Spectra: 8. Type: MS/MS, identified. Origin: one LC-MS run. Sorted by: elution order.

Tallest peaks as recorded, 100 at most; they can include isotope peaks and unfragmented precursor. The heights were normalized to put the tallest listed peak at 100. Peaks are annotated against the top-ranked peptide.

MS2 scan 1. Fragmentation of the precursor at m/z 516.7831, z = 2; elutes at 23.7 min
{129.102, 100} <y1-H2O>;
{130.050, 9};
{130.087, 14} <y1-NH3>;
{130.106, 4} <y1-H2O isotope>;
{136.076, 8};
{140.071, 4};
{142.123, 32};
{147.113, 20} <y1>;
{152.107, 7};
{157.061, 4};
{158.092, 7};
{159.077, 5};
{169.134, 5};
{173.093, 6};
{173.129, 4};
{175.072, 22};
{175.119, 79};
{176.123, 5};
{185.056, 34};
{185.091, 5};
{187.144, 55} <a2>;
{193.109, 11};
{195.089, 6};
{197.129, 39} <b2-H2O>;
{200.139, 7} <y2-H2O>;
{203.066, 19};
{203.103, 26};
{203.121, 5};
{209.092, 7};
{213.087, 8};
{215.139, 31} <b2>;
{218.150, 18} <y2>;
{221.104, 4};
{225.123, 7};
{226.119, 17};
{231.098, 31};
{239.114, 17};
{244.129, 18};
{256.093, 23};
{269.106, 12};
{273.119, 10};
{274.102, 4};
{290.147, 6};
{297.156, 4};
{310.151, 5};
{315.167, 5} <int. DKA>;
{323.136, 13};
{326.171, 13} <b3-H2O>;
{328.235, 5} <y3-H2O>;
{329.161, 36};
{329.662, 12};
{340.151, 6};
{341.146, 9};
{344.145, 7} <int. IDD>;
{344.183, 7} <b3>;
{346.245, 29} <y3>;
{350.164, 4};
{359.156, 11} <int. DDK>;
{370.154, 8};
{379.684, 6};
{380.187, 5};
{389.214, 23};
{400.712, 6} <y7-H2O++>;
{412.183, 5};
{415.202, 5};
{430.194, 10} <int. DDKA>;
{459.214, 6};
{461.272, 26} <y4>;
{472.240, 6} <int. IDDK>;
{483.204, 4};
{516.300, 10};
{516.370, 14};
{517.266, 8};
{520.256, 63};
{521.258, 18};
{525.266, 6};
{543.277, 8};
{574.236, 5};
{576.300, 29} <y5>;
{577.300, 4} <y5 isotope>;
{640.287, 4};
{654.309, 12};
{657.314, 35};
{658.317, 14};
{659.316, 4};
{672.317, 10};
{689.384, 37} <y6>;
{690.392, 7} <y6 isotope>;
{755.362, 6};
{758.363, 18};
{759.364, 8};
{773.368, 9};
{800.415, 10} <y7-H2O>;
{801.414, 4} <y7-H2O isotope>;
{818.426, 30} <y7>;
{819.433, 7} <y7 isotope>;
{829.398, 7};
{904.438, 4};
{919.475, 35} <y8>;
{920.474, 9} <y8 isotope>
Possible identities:
* ITEIDDKAK (0.99)
Likely interfering peptide: DSATHMVDR (2+), giving 175.119 = y1, 203.066 = b2, 274.102 = b3, 290.147 = y2, 389.214 = y3, 520.256 = y4, 657.314 = y5, 758.363 = y6, 829.398 = y7

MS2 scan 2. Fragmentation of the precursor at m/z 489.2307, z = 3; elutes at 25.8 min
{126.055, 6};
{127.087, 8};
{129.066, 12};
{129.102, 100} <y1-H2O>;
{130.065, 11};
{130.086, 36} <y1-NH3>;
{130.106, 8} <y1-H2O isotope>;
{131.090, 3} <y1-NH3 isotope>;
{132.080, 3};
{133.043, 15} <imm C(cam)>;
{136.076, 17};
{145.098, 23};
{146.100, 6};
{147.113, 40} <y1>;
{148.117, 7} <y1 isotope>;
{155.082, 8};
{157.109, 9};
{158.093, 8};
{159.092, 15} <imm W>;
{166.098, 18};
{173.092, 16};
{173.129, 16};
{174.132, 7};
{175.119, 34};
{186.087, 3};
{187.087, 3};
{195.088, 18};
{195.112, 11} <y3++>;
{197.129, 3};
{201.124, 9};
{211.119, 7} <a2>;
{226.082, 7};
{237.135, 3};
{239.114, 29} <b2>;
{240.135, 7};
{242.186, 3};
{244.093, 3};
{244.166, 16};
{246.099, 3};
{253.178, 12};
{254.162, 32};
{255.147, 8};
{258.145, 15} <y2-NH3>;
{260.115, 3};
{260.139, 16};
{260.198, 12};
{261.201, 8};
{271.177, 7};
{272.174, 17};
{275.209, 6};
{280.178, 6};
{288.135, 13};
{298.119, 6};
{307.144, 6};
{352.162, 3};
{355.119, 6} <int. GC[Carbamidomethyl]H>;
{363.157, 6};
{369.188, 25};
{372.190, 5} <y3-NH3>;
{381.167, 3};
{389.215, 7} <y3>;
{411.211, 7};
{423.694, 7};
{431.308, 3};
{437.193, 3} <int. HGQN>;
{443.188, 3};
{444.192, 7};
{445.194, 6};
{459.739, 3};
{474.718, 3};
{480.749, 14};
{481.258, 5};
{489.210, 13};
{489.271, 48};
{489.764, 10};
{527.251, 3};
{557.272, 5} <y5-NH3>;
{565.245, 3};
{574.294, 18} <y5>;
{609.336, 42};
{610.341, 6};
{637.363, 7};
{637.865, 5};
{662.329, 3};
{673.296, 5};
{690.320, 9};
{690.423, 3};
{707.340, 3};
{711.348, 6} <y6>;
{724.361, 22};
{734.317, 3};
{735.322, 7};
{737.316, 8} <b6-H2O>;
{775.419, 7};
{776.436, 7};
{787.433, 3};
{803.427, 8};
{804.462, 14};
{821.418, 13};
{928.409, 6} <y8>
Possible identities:
* HTWLGC[Carbamidomethyl]HGQNQK (0.99)
Likely interfering peptide: RPDGTYIR (2+), giving 175.119 = y1, 254.162 = b2, 369.188 = b3, 609.336 = y5, 690.320 = b6, 724.361 = y6, 821.418 = y7

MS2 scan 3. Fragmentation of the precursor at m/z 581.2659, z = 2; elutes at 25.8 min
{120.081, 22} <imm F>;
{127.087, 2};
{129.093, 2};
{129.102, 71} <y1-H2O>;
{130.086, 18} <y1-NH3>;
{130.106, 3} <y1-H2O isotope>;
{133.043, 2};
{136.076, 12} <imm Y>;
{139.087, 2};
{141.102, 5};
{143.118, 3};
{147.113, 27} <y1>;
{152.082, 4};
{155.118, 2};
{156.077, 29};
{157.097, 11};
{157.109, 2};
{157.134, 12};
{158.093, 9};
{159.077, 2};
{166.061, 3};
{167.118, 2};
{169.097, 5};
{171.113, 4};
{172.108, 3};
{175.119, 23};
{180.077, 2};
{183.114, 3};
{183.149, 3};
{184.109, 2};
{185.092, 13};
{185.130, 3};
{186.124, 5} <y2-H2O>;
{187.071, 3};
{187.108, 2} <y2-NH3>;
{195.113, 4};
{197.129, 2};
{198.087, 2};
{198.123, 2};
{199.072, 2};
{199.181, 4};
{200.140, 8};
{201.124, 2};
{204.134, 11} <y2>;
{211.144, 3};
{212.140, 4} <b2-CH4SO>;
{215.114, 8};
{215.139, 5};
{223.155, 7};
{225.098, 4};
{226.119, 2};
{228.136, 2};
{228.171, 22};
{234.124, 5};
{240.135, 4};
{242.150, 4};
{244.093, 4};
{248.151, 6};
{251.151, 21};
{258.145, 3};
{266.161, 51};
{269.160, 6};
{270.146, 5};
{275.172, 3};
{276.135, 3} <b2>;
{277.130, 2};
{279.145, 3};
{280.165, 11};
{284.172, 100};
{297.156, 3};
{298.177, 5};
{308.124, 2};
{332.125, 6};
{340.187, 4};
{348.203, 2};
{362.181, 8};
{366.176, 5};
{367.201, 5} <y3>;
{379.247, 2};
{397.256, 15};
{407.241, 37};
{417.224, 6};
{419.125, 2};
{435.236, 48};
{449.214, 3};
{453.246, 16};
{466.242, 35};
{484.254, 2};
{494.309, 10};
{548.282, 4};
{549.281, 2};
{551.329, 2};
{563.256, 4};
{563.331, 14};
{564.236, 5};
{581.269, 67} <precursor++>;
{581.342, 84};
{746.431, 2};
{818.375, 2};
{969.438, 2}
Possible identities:
* KM[Oxidation]EDFQYGK (0.90)

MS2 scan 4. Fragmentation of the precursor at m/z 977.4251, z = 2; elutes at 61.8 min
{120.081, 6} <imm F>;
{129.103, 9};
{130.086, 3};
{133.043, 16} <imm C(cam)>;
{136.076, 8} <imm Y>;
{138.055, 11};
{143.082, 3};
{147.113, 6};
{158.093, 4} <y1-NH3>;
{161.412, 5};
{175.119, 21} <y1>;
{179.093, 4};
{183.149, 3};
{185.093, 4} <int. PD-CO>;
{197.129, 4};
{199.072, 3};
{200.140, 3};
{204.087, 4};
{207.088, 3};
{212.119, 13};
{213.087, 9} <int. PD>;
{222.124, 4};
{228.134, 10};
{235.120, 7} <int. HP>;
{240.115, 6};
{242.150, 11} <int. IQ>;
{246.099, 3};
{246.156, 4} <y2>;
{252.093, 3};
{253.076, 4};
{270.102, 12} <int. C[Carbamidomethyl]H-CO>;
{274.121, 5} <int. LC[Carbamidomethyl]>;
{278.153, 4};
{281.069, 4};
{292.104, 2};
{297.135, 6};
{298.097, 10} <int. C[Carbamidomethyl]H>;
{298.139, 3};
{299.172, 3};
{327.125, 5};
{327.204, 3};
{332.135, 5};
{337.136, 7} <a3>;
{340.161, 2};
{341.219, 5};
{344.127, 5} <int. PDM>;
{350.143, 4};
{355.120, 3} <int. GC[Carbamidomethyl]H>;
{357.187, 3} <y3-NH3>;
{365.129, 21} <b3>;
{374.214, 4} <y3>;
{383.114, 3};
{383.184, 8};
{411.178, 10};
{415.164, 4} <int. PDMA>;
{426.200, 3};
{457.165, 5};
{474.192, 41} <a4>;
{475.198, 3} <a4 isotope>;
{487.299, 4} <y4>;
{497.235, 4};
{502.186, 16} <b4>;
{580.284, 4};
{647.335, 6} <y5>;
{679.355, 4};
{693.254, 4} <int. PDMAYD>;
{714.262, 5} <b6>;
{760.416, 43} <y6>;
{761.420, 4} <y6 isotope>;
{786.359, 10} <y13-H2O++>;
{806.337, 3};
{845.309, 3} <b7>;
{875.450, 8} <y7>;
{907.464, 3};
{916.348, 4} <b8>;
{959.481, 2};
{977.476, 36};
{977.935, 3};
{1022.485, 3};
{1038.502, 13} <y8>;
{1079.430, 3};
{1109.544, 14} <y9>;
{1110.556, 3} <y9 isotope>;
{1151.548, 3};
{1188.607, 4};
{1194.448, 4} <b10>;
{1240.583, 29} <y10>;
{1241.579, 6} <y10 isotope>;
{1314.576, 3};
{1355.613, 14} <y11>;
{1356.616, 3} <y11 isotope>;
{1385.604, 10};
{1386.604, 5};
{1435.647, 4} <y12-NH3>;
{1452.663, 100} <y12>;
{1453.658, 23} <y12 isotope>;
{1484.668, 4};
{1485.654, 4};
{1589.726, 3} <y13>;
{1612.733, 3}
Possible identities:
* FGC[Carbamidomethyl]HPDMAYDLC[Carbamidomethyl]IQAR (0.99)

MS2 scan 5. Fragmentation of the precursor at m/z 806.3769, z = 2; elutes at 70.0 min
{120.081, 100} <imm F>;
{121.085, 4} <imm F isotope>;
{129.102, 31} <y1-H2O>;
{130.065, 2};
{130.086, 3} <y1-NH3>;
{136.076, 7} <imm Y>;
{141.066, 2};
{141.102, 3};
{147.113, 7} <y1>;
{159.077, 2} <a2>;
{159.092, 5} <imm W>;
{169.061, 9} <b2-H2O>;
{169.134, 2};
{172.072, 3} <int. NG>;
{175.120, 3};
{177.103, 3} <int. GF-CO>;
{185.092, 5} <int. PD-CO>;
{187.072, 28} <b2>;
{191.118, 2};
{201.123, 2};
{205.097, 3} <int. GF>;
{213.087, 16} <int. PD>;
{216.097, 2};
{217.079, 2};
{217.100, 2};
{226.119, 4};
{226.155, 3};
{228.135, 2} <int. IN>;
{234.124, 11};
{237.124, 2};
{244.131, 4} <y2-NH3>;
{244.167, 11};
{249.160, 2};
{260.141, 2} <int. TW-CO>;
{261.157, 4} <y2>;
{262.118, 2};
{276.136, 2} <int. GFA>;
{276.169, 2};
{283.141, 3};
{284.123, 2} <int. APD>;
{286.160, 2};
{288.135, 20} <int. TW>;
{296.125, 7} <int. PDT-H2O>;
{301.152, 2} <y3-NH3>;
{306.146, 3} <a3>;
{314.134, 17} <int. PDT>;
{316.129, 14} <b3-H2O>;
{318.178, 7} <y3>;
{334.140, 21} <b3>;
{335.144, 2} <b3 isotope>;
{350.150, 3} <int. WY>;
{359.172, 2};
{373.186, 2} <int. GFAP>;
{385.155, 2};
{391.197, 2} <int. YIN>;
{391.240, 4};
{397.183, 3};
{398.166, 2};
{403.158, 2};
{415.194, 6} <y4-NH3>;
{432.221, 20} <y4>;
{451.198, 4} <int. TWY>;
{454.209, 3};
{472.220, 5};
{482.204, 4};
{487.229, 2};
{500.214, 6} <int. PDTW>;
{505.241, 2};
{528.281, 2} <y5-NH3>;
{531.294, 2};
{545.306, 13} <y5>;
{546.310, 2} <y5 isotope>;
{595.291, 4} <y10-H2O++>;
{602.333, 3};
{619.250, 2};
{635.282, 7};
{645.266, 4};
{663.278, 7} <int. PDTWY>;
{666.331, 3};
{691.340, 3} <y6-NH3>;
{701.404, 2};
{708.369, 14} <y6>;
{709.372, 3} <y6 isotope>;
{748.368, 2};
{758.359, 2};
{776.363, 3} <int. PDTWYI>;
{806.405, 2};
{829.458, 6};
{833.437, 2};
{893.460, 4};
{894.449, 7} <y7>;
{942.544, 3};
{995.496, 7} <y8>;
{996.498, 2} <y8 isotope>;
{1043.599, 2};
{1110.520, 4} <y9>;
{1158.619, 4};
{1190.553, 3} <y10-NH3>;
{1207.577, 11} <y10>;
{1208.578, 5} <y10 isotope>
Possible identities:
* EGFAPDTWYINGNK (0.99)

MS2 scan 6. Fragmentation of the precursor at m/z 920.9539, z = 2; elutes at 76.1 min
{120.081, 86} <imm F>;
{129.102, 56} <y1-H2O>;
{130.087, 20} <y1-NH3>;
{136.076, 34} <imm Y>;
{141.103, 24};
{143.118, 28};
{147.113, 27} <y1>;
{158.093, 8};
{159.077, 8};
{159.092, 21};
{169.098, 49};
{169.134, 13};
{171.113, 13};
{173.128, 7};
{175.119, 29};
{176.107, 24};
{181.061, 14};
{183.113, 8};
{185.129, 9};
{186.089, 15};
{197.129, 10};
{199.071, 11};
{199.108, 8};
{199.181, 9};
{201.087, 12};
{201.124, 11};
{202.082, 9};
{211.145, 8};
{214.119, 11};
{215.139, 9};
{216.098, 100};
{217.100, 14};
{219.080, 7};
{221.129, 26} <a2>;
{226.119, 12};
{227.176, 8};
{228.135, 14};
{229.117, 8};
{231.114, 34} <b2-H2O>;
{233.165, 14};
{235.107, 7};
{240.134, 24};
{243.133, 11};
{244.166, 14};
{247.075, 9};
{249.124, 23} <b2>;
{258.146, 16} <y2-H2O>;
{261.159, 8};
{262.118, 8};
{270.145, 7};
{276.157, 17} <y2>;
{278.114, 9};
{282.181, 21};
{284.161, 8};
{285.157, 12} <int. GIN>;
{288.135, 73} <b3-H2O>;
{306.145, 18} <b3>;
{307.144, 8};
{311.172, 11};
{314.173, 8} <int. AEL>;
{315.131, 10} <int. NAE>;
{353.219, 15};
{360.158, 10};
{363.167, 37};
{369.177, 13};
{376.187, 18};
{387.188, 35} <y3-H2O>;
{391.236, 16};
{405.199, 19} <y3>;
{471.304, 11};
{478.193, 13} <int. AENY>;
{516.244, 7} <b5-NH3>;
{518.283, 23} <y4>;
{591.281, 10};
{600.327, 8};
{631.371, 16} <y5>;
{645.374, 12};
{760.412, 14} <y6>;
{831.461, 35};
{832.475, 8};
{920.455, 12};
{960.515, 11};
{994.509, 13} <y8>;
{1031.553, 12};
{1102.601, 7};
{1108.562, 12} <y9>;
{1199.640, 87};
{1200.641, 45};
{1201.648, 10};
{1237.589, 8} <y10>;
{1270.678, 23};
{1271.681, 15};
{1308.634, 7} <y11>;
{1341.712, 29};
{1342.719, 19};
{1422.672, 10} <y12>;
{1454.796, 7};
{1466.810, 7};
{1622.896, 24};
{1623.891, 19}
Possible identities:
* FTGINAENYAELIEEK (0.99)
Likely interfering peptide: SQFIDMLNSTPAIAAPAAESVSSPAKR (3+), giving 175.119 = y1, 216.098 = b2, 363.167 = b3, 471.304 = y4, 591.281 = b5, 645.374 = y6, 960.515 = y9, 1031.553 = y10, 1199.640 = y12, 1270.678 = y13, 1341.712 = y14, 1454.796 = y15, 1622.896 = y17

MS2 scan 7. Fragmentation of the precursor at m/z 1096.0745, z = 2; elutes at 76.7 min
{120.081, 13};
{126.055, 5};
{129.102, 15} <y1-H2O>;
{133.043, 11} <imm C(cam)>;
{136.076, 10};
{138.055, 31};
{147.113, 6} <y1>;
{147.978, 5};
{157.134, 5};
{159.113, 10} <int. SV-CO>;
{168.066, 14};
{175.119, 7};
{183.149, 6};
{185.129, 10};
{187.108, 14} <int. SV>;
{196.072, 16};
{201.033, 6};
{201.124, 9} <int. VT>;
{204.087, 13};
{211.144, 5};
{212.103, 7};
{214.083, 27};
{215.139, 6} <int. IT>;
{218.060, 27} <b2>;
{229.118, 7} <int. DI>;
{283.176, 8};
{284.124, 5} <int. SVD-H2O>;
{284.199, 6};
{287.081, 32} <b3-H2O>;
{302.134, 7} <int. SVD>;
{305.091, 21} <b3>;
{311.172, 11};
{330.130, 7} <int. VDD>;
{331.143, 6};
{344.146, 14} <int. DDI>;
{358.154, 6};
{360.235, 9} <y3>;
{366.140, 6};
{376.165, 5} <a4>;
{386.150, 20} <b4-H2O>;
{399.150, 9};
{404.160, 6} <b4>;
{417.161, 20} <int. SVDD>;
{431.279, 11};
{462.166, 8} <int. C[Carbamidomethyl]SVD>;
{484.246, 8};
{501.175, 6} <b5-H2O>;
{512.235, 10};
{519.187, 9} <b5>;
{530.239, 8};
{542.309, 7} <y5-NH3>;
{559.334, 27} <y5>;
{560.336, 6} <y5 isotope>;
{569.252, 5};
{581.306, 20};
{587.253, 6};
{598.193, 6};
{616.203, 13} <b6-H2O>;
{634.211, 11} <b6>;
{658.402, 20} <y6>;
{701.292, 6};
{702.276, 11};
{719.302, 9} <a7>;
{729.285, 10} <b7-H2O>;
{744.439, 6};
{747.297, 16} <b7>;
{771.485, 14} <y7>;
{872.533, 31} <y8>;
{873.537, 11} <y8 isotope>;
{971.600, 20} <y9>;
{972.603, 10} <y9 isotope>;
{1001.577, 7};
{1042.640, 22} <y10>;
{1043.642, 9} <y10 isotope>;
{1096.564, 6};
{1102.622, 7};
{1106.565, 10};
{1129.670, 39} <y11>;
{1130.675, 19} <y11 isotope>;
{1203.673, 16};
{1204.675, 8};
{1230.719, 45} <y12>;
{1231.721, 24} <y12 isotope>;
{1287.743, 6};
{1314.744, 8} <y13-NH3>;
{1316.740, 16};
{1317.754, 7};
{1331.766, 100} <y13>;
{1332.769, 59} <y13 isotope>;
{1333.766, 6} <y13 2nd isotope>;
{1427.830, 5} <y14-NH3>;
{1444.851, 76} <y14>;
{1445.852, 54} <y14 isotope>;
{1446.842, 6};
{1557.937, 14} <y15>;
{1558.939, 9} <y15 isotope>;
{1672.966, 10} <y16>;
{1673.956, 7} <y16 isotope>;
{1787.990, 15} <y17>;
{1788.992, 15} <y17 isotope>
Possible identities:
* GC[Carbamidomethyl]SVDDIITTSAVTLVQAGRK (0.99)

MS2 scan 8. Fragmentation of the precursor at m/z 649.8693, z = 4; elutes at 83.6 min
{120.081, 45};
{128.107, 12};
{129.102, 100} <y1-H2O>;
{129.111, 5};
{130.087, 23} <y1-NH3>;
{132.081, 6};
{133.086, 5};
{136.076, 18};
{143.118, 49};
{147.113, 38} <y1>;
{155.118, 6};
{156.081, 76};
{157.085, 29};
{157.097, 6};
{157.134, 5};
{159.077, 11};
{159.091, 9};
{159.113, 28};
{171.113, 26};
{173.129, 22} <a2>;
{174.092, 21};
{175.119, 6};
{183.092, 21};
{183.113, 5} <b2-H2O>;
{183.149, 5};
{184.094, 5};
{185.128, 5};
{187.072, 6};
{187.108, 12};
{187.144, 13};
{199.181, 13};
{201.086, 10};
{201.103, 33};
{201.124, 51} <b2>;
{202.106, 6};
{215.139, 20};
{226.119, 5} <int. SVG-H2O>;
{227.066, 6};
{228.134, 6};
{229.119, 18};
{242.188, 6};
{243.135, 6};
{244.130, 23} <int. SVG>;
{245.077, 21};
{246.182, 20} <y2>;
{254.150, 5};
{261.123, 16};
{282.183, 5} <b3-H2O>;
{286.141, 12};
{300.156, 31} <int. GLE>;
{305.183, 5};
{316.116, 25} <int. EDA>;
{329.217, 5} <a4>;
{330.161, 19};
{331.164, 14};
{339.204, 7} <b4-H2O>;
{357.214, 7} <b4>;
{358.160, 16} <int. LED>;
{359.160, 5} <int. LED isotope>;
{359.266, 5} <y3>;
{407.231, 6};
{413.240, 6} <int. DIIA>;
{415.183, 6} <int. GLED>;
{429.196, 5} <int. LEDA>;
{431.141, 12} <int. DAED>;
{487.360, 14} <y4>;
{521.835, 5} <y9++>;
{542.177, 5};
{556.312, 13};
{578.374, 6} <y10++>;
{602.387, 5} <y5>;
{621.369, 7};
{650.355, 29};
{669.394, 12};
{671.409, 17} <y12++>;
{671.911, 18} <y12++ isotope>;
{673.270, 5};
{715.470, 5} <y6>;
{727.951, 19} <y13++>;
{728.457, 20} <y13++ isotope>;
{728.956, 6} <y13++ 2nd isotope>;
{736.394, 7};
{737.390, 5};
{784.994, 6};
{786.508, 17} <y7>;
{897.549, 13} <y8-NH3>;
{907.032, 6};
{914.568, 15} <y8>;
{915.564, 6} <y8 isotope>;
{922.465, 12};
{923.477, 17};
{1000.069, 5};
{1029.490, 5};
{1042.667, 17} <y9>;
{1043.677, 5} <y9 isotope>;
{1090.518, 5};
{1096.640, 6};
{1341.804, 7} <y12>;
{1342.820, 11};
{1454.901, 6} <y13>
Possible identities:
* LSVGLEDAEDIIADLKQALDKLVK (0.99)

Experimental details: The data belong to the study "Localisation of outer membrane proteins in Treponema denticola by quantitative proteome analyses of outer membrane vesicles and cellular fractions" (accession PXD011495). Organism(s): Treponema denticola ATCC 35405. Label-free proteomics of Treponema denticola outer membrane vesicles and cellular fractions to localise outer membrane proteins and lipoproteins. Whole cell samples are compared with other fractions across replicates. The sample: strain: ATCC 35405. Enzyme used for proteolysis: trypsin. Spectra from Q Exactive, fragmentation method HCD.